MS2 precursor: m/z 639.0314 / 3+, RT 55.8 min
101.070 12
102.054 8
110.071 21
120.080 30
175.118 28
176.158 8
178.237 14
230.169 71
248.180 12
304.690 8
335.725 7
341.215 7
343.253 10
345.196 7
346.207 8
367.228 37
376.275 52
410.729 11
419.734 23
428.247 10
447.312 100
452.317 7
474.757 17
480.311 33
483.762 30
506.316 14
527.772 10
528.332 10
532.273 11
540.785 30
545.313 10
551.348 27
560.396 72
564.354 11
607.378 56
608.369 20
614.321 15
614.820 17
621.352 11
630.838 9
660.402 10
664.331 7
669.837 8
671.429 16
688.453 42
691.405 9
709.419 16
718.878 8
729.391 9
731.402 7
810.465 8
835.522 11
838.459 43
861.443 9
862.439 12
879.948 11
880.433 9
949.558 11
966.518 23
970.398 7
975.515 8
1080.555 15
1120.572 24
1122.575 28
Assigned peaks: 447.312 is y2; 560.396 is y3; 230.169 is tag ion; 376.275 is y1; 838.459 is b6; 688.453 is y4; 367.228 is b1; 480.311 is b2; 540.785 is b8++; 120.080 is F immonium; 483.762 is b7++; 551.348 is b3; 966.518 is b7; 419.734 is b6++; 110.071 is H immonium; 608.369 is b4; 614.820 is b9++ M+1; 474.757 is b7-H2O++; 671.429 is y4-NH3; 709.419 is b5; 614.321 is b9++; 1080.555 is b8; 101.070 is Q immonium; 532.273 is b8-NH3++; 949.558 is y6; 835.522 is y5; 410.729 is b6-H2O++; 691.405 is b5-H2O; 304.690 is b4++; 810.465 is a6; 669.837 is b10-NH3++; 102.054 is E immonium; 346.207 is b5-H2O++; 452.317 is a2
Potential peptides:
1. [+229.1629]-HLAGTEQNFQLAK[+229.1629], probability 99%
Molecular formula: C80[13C]8H141N21[15N]2O24
Theoretical neutral mass: 1914.0729 Da
Precursor mass error: -0.3 ppm
From protein: Folate hydrolase 1 (FOLH1, A0ABI7Y0K5)
Residues: 83-95
Species: Felis catus
Measured neutral mass: 1914.072 Da
Peptide ends: one end was not made by the enzyme

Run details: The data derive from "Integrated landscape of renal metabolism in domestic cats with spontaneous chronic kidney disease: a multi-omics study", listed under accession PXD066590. Sample source (organism): Felis catus. Sample details: material: kidney cortex. The proteins underwent trypsin digestion. Acquisition was done on Orbitrap Fusion Lumos.